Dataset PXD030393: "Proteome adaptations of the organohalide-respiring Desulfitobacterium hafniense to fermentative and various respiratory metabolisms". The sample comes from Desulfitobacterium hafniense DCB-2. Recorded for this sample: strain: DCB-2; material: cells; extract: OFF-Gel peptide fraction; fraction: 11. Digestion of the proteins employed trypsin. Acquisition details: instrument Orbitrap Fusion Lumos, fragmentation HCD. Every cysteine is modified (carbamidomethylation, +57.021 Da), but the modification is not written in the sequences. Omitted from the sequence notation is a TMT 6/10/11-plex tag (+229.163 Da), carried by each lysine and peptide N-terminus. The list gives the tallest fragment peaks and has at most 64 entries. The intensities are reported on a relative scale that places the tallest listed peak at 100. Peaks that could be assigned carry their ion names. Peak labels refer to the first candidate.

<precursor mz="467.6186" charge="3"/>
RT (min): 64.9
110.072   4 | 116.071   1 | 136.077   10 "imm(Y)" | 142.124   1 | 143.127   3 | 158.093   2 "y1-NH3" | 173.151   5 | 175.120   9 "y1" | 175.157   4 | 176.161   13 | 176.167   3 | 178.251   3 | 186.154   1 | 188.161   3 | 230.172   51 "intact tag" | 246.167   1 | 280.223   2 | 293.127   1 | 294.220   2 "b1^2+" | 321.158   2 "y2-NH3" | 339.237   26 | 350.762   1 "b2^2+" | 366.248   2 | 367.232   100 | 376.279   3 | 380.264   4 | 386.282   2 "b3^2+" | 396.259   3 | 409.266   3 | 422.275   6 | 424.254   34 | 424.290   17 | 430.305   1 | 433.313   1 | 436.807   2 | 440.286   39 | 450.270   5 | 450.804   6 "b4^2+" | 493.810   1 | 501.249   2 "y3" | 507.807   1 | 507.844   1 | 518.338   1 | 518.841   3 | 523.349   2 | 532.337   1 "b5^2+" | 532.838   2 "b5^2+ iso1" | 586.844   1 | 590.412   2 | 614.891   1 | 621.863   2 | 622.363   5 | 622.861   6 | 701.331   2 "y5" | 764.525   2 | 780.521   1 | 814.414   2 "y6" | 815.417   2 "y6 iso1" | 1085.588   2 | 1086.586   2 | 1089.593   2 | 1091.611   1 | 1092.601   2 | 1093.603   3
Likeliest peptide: KIAEYYR
Certainty: highly likely, 90%
Error: +7.9 ppm; Intensity explained: 22%; Backbone bonds with an ion: 6 of 6; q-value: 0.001; Protein match: Precorrin-6y C5,15-methyltransferase (Decarboxylating), CbiE subunit (Dhaf_1296, B8G234); Protein's organism: Desulfitobacterium hafniense; Observed mass: 1399.834 Da; Order taken from the database: none